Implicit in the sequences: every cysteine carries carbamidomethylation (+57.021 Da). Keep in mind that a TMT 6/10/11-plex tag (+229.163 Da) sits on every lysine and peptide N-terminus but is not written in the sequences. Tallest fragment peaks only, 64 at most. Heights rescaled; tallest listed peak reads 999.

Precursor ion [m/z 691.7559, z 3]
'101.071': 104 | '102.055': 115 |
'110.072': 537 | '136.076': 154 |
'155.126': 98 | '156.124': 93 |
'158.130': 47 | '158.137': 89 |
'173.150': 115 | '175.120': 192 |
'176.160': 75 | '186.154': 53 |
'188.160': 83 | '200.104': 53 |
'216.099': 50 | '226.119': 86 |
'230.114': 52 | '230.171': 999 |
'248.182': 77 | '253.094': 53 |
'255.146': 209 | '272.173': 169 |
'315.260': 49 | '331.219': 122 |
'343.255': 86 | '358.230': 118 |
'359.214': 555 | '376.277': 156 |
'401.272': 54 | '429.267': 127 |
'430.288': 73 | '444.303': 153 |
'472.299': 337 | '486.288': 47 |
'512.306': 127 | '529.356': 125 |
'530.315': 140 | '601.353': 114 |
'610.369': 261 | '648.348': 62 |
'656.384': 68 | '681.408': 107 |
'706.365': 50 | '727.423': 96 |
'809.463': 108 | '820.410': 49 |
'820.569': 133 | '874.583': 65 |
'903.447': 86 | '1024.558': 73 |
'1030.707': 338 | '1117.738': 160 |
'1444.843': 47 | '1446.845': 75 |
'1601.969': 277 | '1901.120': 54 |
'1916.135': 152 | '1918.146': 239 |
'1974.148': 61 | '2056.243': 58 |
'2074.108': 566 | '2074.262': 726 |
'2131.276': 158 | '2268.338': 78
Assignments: [(376.28, "y1 +K"), (820.57, "y3 +SK"), (1030.71, "y5 +PI"), (1117.74, "y6 +S"), (1601.97, "y11"), (359.21, "b1 +E"), (472.30, "b2 +I"), (656.38, "b4 +PS"), (727.42, "b5 +A"), (331.22, "a1"), (444.30, "a2"), (101.07, "Q immonium"), (102.06, "E immonium"), (230.17, "tag ion")]
Call: EIPSATQSPISKK (confident)
PTMs: only the fixed ones
Backbone bonds with an ion: 8 of 12
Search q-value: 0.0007
From protein: Myb-binding protein 1A (MYBBP1A, Q9BQG0)
Species: Homo sapiens
Measured neutral mass: 2072.246 Da
Order taken from the database: P3-S4, T6-Q7, P9-I10, S11-K12

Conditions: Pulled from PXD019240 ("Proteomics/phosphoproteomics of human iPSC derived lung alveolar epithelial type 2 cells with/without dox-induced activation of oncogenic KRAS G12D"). Derived from Homo sapiens. Conditions of this sample: strain: iPSC line with NKX2-1 GFP and SFTPC tdTomato reporters; material: iPSC-derived alveolar epithelial type 2 cells; genotype: doxycycline-inducible KRAS G12D in AAVS1; extract: whole proteome; tmt mix: doxycycline vs vehicle. Protein cleavage by trypsin. The measurements were made on Q Exactive HF-X. The peak lists were processed by MaxQuant, which moves fragments of known charge to their 1+ m/z.